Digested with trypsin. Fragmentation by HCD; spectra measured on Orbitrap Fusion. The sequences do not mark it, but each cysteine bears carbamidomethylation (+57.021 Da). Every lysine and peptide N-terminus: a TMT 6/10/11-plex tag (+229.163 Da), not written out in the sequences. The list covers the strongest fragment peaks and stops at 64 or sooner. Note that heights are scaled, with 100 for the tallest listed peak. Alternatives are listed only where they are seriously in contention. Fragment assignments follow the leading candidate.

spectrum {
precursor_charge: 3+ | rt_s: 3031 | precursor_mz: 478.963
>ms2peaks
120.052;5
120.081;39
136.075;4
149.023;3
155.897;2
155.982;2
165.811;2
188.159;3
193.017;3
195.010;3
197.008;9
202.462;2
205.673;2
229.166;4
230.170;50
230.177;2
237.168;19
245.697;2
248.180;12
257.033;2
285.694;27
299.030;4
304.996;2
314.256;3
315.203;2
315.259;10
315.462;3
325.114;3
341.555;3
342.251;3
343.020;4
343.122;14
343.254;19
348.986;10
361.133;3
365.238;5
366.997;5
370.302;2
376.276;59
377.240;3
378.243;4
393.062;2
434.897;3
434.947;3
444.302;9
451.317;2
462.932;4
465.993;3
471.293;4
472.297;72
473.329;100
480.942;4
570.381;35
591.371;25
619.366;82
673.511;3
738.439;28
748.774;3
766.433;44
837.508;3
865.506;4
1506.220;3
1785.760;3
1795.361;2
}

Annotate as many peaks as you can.
y1 (376.28), y2 (473.33), y2^2 (237.17), y3 (570.38), y3^2 (285.69), b1 (343.25), b2 (472.30), b3 (619.37), b4 (766.43), b5 (865.51), a1 (315.26), a2 (444.30), a3 (591.37), a4 (738.44), a5 (837.51), imm. F (120.08), intact tag (230.17)

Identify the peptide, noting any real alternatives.
LEFFVPPK
Confidence: very high, 99%

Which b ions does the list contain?
b1, b2, b3, b4 and b5.

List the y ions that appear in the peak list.
y1, y2 and y3.

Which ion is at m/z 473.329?
The ion y2 accounts for m/z 473.329: the last 2 residues (PK), charge 1+.

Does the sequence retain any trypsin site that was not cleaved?
Missed cleavages: none.